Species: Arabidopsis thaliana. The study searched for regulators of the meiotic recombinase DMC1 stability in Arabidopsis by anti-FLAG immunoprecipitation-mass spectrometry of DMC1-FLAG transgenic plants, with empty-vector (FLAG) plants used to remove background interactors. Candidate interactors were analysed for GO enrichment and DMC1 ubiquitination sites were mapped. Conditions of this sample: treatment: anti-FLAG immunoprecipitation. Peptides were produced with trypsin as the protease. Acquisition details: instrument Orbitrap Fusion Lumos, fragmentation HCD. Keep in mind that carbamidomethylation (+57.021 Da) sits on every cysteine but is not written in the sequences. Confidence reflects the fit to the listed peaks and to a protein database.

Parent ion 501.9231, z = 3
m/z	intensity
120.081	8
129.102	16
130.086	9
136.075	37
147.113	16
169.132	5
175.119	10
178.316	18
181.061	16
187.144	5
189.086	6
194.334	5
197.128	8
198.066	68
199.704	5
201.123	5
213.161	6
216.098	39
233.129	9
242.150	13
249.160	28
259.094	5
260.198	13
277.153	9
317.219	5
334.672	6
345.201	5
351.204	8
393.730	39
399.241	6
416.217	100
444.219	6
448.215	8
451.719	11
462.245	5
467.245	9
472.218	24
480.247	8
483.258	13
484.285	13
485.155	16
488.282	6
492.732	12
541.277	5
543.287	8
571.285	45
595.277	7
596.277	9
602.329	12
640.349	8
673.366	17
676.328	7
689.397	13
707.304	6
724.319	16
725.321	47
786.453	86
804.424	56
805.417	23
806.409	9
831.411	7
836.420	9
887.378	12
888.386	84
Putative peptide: ARDEVPYANGNGLK 0.99
Modifications: none
Chemical formula: C64H102N20O22
Calculated monoisotopic mass: 1502.7478 Da
Precursor mass error: -0.2 ppm
Bond coverage: 9 of 13
Observed mass: 1502.747 Da
What each peak is:
120.081	8	unknown
129.102	16	y1-18
130.086	9	y1-17
136.075	37	immonium Y
147.113	16	y1
169.132	5	unknown
175.119	10	unknown
178.316	18	unknown
181.061	16	unknown
187.144	5	unknown
189.086	6	unknown
194.334	5	unknown
197.128	8	unknown
198.066	68	unknown
199.704	5	unknown
201.123	5	unknown
213.161	6	unknown
216.098	39	unknown
233.129	9	unknown
242.150	13	unknown
249.160	28	unknown
259.094	5	unknown
260.198	13	y2
277.153	9	unknown
317.219	5	y3
334.672	6	b6^2+
345.201	5	unknown
351.204	8	unknown
393.730	39	unknown
399.241	6	unknown
416.217	100	unknown
444.219	6	a4
448.215	8	unknown
451.719	11	b8^2+
462.245	5	unknown
467.245	9	y9^2+
472.218	24	b4
480.247	8	unknown
483.258	13	unknown
484.285	13	unknown
485.155	16	unknown
488.282	6	y5
492.732	12	unknown
541.277	5	unknown
543.287	8	a5
571.285	45	b5
595.277	7	unknown
596.277	9	unknown
602.329	12	y6
640.349	8	unknown
673.366	17	y7
676.328	7	unknown
689.397	13	unknown
707.304	6	unknown
724.319	16	unknown
725.321	47	unknown
786.453	86	unknown
804.424	56	unknown
805.417	23	unknown
806.409	9	unknown
831.411	7	b7
836.420	9	y8
887.378	12	unknown
888.386	84	unknown
Apparently also in the isolation window: IYEDEGFK, 2+, precursor 500.73. Ions: 277.15 b2 | 351.20 y3 | 480.25 y4 | 595.28 y5 | 724.32 y6 | 887.38 y7